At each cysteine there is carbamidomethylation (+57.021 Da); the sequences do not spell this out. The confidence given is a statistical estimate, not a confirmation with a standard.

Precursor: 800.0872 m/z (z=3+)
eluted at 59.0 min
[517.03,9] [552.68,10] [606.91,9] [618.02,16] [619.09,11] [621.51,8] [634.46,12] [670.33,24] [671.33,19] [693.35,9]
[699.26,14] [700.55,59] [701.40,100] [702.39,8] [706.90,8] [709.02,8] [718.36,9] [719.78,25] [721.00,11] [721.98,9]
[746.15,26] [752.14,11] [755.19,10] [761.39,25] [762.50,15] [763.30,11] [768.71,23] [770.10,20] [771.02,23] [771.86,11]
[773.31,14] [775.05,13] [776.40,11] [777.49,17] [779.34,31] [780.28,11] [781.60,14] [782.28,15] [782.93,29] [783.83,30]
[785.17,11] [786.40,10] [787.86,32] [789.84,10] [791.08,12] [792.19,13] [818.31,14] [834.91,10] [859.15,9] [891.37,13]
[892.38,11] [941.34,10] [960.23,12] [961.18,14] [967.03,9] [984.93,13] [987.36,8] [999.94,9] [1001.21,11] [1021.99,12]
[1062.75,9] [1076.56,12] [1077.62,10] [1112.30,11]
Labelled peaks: b11 2+ 670.33
Best match: M(+15.99)PLLTHYEPIQVTLQTDQVR (98%)
Modified residues: oxidation on M1 | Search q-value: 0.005 | Observed mass: 2397.240 Da | Order taken from the database: M1-Q11, V12-R20

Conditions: For digestion, trypsin was used. Peptide fragmentation: CID. Expect fragment mass errors of up to 0.5 m/z.